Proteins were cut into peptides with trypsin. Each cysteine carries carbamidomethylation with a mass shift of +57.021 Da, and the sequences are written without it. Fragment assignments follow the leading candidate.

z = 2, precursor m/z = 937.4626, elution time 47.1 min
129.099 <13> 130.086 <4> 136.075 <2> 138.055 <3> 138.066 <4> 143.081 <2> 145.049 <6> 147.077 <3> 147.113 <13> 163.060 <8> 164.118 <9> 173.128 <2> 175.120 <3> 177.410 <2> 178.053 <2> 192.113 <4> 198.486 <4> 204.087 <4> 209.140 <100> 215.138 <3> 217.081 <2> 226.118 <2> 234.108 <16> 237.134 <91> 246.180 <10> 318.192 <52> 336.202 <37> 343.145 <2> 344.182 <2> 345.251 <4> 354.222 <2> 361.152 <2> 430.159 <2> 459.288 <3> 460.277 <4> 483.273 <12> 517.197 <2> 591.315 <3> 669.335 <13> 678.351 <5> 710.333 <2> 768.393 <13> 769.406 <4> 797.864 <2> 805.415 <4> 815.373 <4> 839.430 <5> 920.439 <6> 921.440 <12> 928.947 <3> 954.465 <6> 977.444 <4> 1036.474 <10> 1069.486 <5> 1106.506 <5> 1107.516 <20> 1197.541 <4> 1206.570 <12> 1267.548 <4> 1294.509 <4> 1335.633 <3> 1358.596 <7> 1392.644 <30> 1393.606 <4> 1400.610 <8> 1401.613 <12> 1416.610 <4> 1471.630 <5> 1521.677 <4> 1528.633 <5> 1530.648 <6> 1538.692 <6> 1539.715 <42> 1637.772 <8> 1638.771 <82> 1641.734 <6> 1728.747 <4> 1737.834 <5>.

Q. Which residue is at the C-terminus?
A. It is lysine (K).

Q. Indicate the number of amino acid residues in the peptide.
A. Its length is 17 residues.

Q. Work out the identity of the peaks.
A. 130.086: y1-NH3, 147.113: y1, 209.140: a2, 237.134: b2, 246.180: y2, 318.192: b3-H2O, 336.202: b3, 345.251: y3, 459.288: y4, 483.273: b4, 669.335: b6, 768.393: b7, 805.415: y7, 839.430: b8, 920.439: y8, 928.947: precursor-NH3^2, 954.465: b9, 1069.486: b10, 1106.506: y10, 1197.541: b11, 1267.548: b12-NH3, 1521.677: y14-NH3, 1538.692: y14, 1637.772: y15

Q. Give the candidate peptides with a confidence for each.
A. HVVFGEVADDQSMNVVK (prob. 99%)